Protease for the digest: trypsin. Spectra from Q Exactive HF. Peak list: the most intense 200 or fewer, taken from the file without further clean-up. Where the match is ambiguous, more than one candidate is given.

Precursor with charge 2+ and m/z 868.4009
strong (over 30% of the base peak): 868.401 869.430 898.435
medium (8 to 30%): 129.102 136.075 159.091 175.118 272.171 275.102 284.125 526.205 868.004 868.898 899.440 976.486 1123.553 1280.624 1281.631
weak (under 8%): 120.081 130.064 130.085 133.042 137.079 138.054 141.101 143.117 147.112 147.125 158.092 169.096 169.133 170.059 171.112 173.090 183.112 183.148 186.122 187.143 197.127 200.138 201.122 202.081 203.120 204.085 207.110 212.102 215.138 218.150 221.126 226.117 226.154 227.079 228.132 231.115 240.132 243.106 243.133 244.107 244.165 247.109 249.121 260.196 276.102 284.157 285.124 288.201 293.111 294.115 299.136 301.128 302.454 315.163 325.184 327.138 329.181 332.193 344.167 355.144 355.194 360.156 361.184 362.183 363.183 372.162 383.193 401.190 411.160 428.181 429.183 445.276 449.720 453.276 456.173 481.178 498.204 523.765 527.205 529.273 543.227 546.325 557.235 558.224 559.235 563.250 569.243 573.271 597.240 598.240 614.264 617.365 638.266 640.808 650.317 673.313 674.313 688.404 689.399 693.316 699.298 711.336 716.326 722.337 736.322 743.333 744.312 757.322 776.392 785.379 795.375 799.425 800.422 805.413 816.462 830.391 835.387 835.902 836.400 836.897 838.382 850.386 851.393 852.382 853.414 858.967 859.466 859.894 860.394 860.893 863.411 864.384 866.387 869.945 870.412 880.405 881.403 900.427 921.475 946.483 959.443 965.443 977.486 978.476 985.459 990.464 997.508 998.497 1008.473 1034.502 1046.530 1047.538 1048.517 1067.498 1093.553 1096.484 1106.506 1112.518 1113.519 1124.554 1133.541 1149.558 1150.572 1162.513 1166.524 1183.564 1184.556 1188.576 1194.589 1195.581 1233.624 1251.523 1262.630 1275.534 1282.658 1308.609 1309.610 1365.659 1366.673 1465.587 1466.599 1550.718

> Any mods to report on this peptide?
Yes, it has acetylation on the N-terminus.

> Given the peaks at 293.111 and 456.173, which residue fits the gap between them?
The interval measures 163.062 and matches tyrosine (Y), residue mass 163.063.

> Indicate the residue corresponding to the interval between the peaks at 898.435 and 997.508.
The observed gap, 99.073, agrees with the residue mass of valine (V), 99.068.

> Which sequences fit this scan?
(ac)-SYYPADVPQGSPQER
Estimated confidence: 99%
Next best: none found

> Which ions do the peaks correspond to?
136.075 imm Y; 137.079 imm Y 13C; 158.092 y1-NH3; 175.118 y1; 275.102 b2-H2O; 293.111 b2; 294.115 b2 13C; 325.184 internal VPQ; 383.193 internal PADV; 401.190 y7++; 428.181 a3; 449.720 y8++; 456.173 b3; 529.273 y4; 640.808 y12++; 673.313 y6; 674.313 y6 13C; 722.337 y13++; 795.375 y14-NH3++; 859.894 parent-NH3++; 868.401 parent++; 868.898 parent++ 13C; 880.405 y8-H2O; 881.403 y8-H2O 13C; 898.435 y8; 899.440 y8 13C; 997.508 y9; 1112.518 y10; 1113.519 y10 13C; 1166.524 y11-NH3; 1183.564 y11; 1262.630 y12-H2O; 1280.624 y12; 1281.631 y12 13C
Likely also present: WGGAGNAFC(cam)QAATLNAK, charge 2, m/z 868.91; its peaks: 147.112 y1; 218.150 y2; 244.107 b2; 301.128 b3; 332.193 y3; 372.162 b4; 429.183 b5; 445.276 y4; 543.227 b6; 546.325 y5; 614.264 b7; 976.486 y9; 1123.553 y10; 1194.589 y11; 1365.659 y13